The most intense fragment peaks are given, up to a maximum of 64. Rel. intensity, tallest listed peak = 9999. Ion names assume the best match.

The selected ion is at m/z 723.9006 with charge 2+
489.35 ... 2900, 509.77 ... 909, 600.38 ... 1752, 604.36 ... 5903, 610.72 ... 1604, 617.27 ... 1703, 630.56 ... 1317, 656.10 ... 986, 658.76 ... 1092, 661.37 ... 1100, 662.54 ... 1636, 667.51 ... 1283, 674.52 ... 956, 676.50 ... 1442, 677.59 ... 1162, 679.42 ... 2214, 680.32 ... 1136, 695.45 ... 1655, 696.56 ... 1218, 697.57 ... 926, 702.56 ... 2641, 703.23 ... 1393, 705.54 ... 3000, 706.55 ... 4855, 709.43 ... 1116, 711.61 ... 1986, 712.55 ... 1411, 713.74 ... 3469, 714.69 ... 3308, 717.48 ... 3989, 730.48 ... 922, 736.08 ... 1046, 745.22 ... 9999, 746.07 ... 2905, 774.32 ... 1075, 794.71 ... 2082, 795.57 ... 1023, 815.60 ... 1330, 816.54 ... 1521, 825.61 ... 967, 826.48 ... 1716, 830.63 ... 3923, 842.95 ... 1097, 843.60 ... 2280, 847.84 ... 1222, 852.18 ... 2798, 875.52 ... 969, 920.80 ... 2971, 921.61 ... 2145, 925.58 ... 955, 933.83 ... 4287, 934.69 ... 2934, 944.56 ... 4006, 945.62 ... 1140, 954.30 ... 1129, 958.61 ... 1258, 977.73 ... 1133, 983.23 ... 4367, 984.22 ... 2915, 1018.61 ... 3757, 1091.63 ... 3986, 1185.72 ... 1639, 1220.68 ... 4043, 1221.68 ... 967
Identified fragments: 604.36 -> y5; 1220.68 -> y10; 944.56 -> y8; 717.48 -> y6; 1091.63 -> y9; 830.63 -> y7; 489.35 -> y4; 843.60 -> b7; 600.38 -> b5-17; 826.48 -> b7-17; 617.27 -> b5; 1185.72 -> b10; 667.51 -> y11^2; 958.61 -> b8; 945.62 -> y8 iso1; 825.61 -> b7-18; 1221.68 -> y10 iso1; 730.48 -> b6
Hits:
1. ILEFNLIDNISR	high
Chemical formula: C65H107N17O20
Theoretical neutral mass: 1445.7878 Da
Precursor mass error: -0.8 ppm
Bonds covered: 9 of 11
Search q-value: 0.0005
Residues whose order the peaks leave open: N9-I10, S11-R12

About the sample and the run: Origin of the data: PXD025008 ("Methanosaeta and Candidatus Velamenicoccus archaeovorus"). Recorded for this sample: run type: fraction series; organism: Methanosaeta and Candidatus Velamenicoccus archaeovorus (enrichment culture); material: cells; medium: methanogenic medium with limonene as carbon source; fraction: gel slice 10. Digestion enzyme: trypsin. Instrument and fragmentation method: LTQ Orbitrap Velos, CID. Expect fragment mass errors of up to 0.5 m/z.